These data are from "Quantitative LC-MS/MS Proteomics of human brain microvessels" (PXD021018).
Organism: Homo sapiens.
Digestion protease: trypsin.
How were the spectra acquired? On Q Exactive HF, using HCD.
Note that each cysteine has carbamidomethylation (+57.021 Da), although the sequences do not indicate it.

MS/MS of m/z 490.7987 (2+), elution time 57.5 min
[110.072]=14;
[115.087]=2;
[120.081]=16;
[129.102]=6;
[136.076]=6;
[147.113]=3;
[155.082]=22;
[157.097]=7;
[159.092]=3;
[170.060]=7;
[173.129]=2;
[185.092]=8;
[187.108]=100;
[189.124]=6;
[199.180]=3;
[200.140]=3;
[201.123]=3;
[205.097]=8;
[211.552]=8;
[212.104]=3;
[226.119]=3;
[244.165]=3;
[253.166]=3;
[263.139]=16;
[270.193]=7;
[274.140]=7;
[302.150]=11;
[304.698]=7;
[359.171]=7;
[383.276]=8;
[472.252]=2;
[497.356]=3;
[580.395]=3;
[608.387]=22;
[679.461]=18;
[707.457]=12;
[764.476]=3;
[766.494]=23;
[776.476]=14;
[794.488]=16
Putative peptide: LRLPQVSPA [0.99]
Mods: none | Theoretical neutral mass: 979.5815 Da | Intensity explained: 62% | Backbone bonds with an ion: 5 of 8 | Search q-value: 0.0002 | From protein: Basement membrane-specific heparan sulfate proteoglycan core protein (HSPG2, P98160) | Species: Homo sapiens | Specificity: one end was not made by the enzyme | Residues whose order the peaks leave open: L1-R2, P4-Q5, P8-A9
Matched peaks:
* 187.108 = y2
* 274.140 = y3
* 270.193 = b2
* 383.276 = b3
* 608.387 = b5
* 304.698 = b5 2+
* 707.457 = b6
* 794.488 = b7
* 253.166 = b2-NH3
* 776.476 = b7-H2O
* 580.395 = a5
* 679.461 = a6
* 766.494 = a7
* 157.097 = int SP-CO
* 185.092 = int SP
* 226.119 = int PQ